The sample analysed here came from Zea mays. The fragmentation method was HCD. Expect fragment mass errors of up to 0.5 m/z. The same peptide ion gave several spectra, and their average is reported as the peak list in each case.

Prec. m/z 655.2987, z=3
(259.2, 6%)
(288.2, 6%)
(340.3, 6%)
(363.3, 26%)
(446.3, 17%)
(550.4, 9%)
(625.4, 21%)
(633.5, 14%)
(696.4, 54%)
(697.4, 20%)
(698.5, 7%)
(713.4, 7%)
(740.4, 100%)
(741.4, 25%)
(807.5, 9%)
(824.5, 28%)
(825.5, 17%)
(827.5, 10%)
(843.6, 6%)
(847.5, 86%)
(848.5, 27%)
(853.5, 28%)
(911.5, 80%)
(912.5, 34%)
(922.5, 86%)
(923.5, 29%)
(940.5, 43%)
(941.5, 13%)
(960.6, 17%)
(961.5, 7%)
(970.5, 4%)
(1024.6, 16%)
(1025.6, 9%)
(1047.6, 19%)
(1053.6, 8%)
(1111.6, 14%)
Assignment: HDGDVTDLSISQWM[Oxidation]STR
Probability: 0.85
Not ruled out: HDGDVTDLSISQW[Oxidation]MSTR, probability 0.15
The site of the modification is ambiguous.
Calculated monoisotopic mass: 1962.8742 Da; Explained intensity: 83%; Backbone bonds with an ion: 8 of 16
Fragment assignments for the leading candidate:
740.4: b7
847.5: y15-H2O++
922.5: b9-H2O
911.5: y7
696.4: y5
940.5: b9
912.5: y7 13C
923.5: b9-H2O 13C
853.5: b8
824.5: y6
363.3: y3
741.4: b7 13C
625.4: b6
697.4: y5 13C
825.5: y6 13C
1024.6: y8
1111.6: y9
941.5: b9 13C
807.5: y6-NH3
1025.6: y8 13C
1053.6: b10
259.2: y2-NH3